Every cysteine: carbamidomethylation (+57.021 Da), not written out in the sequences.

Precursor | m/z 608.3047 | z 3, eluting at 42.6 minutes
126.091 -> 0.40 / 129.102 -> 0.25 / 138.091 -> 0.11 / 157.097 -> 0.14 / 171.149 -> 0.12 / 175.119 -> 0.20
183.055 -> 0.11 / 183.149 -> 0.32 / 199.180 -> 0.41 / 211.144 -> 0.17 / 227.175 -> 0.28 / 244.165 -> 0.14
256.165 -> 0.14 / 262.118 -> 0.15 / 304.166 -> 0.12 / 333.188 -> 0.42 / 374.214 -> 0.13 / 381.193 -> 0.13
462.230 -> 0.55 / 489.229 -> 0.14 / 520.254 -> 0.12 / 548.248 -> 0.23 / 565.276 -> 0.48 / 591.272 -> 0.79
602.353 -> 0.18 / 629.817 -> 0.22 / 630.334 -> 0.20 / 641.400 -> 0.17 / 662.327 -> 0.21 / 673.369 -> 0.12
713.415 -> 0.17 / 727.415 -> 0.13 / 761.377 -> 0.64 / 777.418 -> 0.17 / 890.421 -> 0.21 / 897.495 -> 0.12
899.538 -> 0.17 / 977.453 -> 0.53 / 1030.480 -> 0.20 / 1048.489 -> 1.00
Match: VGFFNPIASEK(+42.01)EEGTR (prob. 90%)
PTMs: acetylation on K11
Bond coverage: 12 of 15
Peaks accounted for: 175.119 (y1 +R), 333.188 (y3 +GT), 462.230 (y4 +E), 591.272 (y5 +E), 761.377 (y6 +K(+42.01)), 381.193 (y6 2+), 890.421 (y7 +E), 977.453 (y8 +S), 489.229 (y8 2+), 1048.489 (y9 +A), 629.817 (y11 2+ +PI), 157.097 (b2 +VG), 304.166 (b3 +F), 565.276 (b5 +FN), 662.327 (b6 +P), 1030.480 (y9-H2O), 548.248 (b5-NH3), 129.102 (a2), 183.149 (int(PI-CO)), 211.144 (int(PI)), 262.118 (int(FN)), 126.091 (imm K(ac)-NH3)

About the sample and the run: Sample details: method: data-dependent acquisition. The protease here was trypsin. These are HCD spectra.